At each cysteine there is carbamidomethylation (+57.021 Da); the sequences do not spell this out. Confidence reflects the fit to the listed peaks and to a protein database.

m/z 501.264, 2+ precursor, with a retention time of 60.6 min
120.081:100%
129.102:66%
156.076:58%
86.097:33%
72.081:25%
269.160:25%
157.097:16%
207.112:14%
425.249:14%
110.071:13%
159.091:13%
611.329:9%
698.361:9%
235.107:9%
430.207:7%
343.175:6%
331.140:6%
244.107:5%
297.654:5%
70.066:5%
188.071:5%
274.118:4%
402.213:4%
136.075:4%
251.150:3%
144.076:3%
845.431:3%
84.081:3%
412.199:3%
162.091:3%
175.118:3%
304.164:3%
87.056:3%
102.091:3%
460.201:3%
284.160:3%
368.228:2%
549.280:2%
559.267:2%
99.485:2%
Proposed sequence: GVFSWGVIH [99%]
Monoisotopic mass: 1000.5131 Da | Intensity explained: 89% | From protein: Methyltransferase domain-containing protein (PTTT1_LOCUS41495, A0A8J9SFU0) | Residues: 302-310 | Specificity: one end was not made by the enzyme
Explained peaks:
120.081:100% = Imm-F
129.102:66% = a2
156.076:58% = y1
86.097:33% = Imm-L/I
72.081:25% = Imm-V
269.160:25% = y2
157.097:16% = b2
207.112:14% = FS-CO internal
425.249:14% = y4
110.071:13% = Imm-H
159.091:13% = Imm-W
611.329:9% = y5
698.361:9% = y6
235.107:9% = FS internal
430.207:7% = SWGV internal
343.175:6% = WGV internal
331.140:6% = SWG internal
244.107:5% = WG internal
297.654:5% = none
70.066:5% = none
188.071:5% = none
274.118:4% = SW internal
402.213:4% = none
136.075:4% = none
251.150:3% = y2-H2O
144.076:3% = none
845.431:3% = y7
84.081:3% = none
412.199:3% = none
162.091:3% = none
175.118:3% = none
304.164:3% = b3
87.056:3% = none
102.091:3% = none
460.201:3% = none
284.160:3% = none
368.228:2% = y3
549.280:2% = none
559.267:2% = b5-H2O
99.485:2% = none

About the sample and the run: The material is from Phaeodactylum tricornutum. The sample: material: cells. The protein sample was treated with trypsin for digestion. Run on Q Exactive Plus.